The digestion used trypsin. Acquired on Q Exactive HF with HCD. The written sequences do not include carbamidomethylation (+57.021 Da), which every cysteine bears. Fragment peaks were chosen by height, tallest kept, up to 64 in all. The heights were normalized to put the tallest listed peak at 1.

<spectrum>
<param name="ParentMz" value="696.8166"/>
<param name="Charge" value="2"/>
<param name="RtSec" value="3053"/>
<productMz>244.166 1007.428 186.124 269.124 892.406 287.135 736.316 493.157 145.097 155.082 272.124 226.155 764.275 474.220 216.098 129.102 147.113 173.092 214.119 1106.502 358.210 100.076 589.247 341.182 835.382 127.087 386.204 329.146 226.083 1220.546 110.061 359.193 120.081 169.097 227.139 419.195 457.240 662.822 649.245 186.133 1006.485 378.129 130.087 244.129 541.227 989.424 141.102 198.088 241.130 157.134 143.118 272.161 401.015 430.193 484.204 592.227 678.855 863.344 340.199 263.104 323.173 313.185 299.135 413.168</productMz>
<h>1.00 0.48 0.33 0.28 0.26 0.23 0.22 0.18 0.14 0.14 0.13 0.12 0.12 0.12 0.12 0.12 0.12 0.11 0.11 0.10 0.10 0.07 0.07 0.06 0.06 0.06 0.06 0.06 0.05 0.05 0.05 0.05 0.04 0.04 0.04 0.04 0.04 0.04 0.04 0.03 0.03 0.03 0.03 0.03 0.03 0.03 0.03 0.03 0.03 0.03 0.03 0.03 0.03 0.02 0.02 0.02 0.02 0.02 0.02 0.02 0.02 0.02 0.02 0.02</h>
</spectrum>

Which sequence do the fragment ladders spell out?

Precursor neutral mass is 1391.619 Da (m/z 696.8166, charge state 2+).

Stepping through the y ions from the C-terminus, beginning from water plus a proton (19.018):
y1 147.113: +128.095 = K
y2 244.166: +97.053 = P
y3 359.193: +115.027 = D
y4 474.220: +115.027 = D
y5 589.247: +115.027 = D
y6 736.316: +147.069 = F
y7 835.382: +99.066 = V
y8 892.406: +57.024 = G
y9 1007.428: +115.022 = D
y10 1106.502: +99.074 = V
y11 1220.546: +114.044 = N
MH+ - last y ion: 172.08 = a gap (could be A + T, in either order)

Reading the b ions from the N-terminus, with a proton (1.007) as the start:
b2 173.092: +172.085 = a gap (could be A + T, in either order)
b3 287.135: +114.043 = N
b4 386.204: +99.069 = V

Reading, N- to C-terminus: [172.085 Da]NVDGVFDDDPK (unresolved stretches are given as masses).

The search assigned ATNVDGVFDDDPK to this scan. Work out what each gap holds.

AT accounts for the 172.085 gap (calc. 172.085).
The peptide's calculated mass is 1391.620 Da.

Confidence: high
Annotated peaks: y1 at 147.113, y2 at 244.166, y3 at 359.193, y4 at 474.220, y5 at 589.247, y6 at 736.316, y7 at 835.382, y8 at 892.406, y9 at 1007.428, y10 at 1106.502, y11 at 1220.546, b2 at 173.092, b3 at 287.135, b4 at 386.204, y1-H2O at 129.102, y1-NH3 at 130.087, y2-H2O at 226.155, y2-NH3 at 227.139, y3-H2O at 341.182, y9-H2O at 989.424, b2-H2O at 155.082, b3-H2O at 269.124, b5-NH3 at 484.204, b6-NH3 at 541.227, a2 at 145.097, a4 at 358.210, internal-NV-CO at 186.124, internal-TN-H2O at 198.088, internal-NV at 214.119, internal-TN at 216.098, internal-FD at 263.104, internal-VDG at 272.124, internal-NVD at 329.146, internal-FDD at 378.129, internal-DGVF at 419.195, internal-TNVD at 430.193, internal-FDDD at 493.157, immonium F at 120.081